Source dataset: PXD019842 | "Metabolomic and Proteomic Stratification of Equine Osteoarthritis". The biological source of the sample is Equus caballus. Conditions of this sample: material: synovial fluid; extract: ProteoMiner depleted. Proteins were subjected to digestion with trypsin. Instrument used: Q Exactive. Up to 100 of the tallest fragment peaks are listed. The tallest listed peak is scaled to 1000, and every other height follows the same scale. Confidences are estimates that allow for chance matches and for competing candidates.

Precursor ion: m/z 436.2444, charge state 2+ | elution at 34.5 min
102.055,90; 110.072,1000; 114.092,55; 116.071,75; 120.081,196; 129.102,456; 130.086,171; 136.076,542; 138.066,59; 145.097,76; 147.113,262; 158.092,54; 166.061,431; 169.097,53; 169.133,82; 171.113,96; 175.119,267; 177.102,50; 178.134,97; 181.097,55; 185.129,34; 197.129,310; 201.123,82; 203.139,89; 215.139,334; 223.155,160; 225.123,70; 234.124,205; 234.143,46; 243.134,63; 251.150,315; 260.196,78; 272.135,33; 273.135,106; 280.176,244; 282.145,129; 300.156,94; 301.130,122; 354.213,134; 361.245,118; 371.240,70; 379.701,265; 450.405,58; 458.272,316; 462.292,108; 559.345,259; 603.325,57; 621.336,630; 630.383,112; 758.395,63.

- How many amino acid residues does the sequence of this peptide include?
  7 amino acid residues.

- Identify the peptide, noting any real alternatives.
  {"IHYSPVR": "very high, 99%"}

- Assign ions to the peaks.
  110.072 is imm. H | 136.076 is imm. Y | 158.092 is y1-NH3 | 169.133 is PV-CO internal | 175.119 is y1 | 197.129 is PV internal | 223.155 is a2 | 251.150 is b2 | 273.135 is HY-CO internal | 301.130 is HY internal | 354.213 is y3-NH3 | 371.240 is y3 | 379.701 is y6²⁺ | 458.272 is y4 | 603.325 is y5-H2O | 621.336 is y5 | 758.395 is y6